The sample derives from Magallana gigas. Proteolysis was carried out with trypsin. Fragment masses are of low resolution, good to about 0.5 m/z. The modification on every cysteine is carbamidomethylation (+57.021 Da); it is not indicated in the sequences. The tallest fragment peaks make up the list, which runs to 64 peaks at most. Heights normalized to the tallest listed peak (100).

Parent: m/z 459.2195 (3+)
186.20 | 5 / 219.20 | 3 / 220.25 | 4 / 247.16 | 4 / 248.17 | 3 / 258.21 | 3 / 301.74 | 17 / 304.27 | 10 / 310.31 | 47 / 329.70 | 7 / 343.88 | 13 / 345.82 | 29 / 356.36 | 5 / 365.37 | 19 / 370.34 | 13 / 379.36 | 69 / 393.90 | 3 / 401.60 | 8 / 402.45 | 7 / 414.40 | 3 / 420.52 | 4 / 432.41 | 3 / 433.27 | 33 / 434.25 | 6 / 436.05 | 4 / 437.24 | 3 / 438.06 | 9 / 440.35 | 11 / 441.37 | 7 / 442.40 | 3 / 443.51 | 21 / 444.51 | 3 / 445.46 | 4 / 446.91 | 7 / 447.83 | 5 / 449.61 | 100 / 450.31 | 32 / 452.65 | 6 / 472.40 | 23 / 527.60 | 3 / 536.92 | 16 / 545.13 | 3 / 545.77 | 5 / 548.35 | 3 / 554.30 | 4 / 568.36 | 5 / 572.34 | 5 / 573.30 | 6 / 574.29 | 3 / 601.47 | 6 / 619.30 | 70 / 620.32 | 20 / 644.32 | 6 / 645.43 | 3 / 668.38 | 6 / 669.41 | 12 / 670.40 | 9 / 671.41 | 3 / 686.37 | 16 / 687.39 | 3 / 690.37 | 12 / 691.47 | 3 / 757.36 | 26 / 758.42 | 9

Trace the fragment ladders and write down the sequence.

The precursor, m/z 459.2195 with charge state 3+, has neutral mass 1374.637 Da.

The y ions, taken from the C-terminus, build up from water plus a proton (19.018):
y2 304.27: +285.25 = possibly E + R, or V + W (order not shown)
y3 433.27: +129.00 = E
y4 619.30: +186.03 = W
y5 690.37: +71.07 = A
End of the y ladder to MH+: 685.27 = a gap of unknown composition

For the b series, read from the N-terminus and start from a proton (1.007):
b2 186.20: +185.19 = possibly A + N, or G + K/Q (order not shown)
b? 573.30: +387.10 = a gap of unknown composition
b? 686.37: +113.07 = L/I
b? 757.36: +70.99 = A

Result: [185.19 Da][387.10 Da]LAWE[285.25 Da], incomplete where a mass is shown. Any L could be I.

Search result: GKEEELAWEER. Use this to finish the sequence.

GK accounts for the 185.19 gap (calc. 185.116).
EEE accounts for the 387.10 gap (calc. 387.128).
ER accounts for the 285.25 gap (calc. 285.144).
The peptide's calculated mass is 1374.642 Da.

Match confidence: 99%
Peak assignments: 304.27 (y2) | 433.27 (y3) | 619.30 (y4) | 310.31 (y4++) | 690.37 (y5) | 345.82 (y5++) | 440.35 (y10+++) | 186.20 (b2) | 573.30 (b5) | 686.37 (b6) | 343.88 (b6++) | 757.36 (b7) | 379.36 (b7++) | 472.40 (b8++) | 536.92 (b9++) | 668.38 (b6-H2O) | 370.34 (b7-H2O++) | 434.25 (y3 13C) | 574.29 (b5 13C) | 620.32 (y4 13C) | 687.39 (b6 13C) | 691.47 (y5 13C) | 758.42 (b7 13C)